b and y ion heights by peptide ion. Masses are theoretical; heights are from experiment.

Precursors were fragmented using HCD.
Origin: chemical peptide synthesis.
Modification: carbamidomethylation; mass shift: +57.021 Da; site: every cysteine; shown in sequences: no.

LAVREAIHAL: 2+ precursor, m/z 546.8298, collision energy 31
- 132.102 / 5 [y_1]
- 185.128 / 1 [b_2]
- 203.139 / 6 [y_2]
- 340.198 / 14 [y_3]
- 445.764 / 80 [b_8^2]
- 481.283 / 27 [b_9^2]
- 490.288 / 14 [y_9^2]
- 569.341 / 3 [b_5]
- 640.378 / 10 [b_6]
- 753.462 / 100 [b_7]
- 809.463 / 1 [y_7]
- 890.521 / 10 [b_8]
- 979.568 / 2 [y_9]

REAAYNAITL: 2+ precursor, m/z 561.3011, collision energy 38
- 132.102 / 22 [y_1]
- 233.150 / 55 [y_2]
- 353.169 / 3 [b_6^2]
- 357.188 / 2 [b_3]
- 388.688 / 5 [b_7^2]
- 428.225 / 28 [b_4]
- 495.754 / 3 [b_9^2]
- 591.289 / 31 [b_5]
- 705.331 / 77 [b_6]
- 776.369 / 100 [b_7]
- 889.453 / 17 [b_8]
- 990.500 / 2 [b_9]

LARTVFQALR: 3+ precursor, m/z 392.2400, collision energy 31
- 175.119 / 46 [y_1]
- 180.124 / 1 [y_3^2]
- 185.128 / 7 [b_2]
- 221.642 / 2 [b_4^2]
- 271.176 / 13 [b_5^2]
- 288.203 / 24 [y_2]
- 317.687 / 2 [y_5^2]
- 341.230 / 9 [b_3]
- 344.711 / 2 [b_6^2]
- 359.240 / 100 [y_3]
- 442.277 / 24 [b_4]
- 487.299 / 83 [y_4]
- 495.796 / 13 [y_8^2]
- 531.314 / 64 [y_9^2]
- 541.346 / 76 [b_5]
- 634.367 / 23 [y_5]
- 688.414 / 26 [b_6]
- 733.436 / 2 [y_6]
- 816.473 / 3 [b_7]
- 834.483 / 2 [y_7]
- 887.510 / 1 [b_8]

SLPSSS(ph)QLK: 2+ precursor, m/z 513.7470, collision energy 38
- 147.113 / 100 [y_1]
- 201.123 / 73 [b_2]
- 260.197 / 25 [y_2]
- 388.255 / 60 [y_3]
- 413.689 / 83 [y_7^2]
- 642.286 / 6 [y_5]
- 729.318 / 57 [y_6]
- 826.371 / 64 [y_7]